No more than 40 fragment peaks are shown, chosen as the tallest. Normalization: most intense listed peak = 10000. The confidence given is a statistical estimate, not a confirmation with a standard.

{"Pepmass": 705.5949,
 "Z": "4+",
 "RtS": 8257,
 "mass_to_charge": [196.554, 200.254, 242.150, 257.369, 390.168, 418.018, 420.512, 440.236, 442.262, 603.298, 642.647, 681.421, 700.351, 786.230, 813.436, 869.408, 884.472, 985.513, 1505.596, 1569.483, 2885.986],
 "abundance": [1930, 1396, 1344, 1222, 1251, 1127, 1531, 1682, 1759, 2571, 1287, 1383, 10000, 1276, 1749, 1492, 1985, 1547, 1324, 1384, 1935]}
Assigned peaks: y5 at 700.351; y4 at 603.298; y7 at 884.472; y6 at 813.436; y3 at 440.236; y8 at 985.513; b3 at 242.150
Assignment: VAANSGFDVLC(+57.02)HALESYTALPYHQR - probable
PTMs: carbamidomethylation on C11 | Monoisotopic mass: 2818.3497 Da | Precursor error: +0.3 ppm | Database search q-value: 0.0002 | Source protein: Hydroxyacid-oxoacid transhydrogenase, mitochondrial (ADHFE1, A0A671TVC4) | Location: 267-291 | Residues the ladder does not order: V1-A3, N4-Y17, H23-R25

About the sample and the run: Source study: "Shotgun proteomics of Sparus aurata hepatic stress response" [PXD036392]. The sample material stems from Sparus aurata. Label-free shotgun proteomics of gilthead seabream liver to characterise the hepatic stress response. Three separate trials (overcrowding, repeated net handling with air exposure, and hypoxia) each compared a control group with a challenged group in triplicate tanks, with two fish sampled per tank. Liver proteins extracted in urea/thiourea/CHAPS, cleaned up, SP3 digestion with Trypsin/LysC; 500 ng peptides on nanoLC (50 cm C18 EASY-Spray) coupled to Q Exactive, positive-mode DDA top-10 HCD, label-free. The proteins were cleaved with trypsin. Acquired on Q Exactive.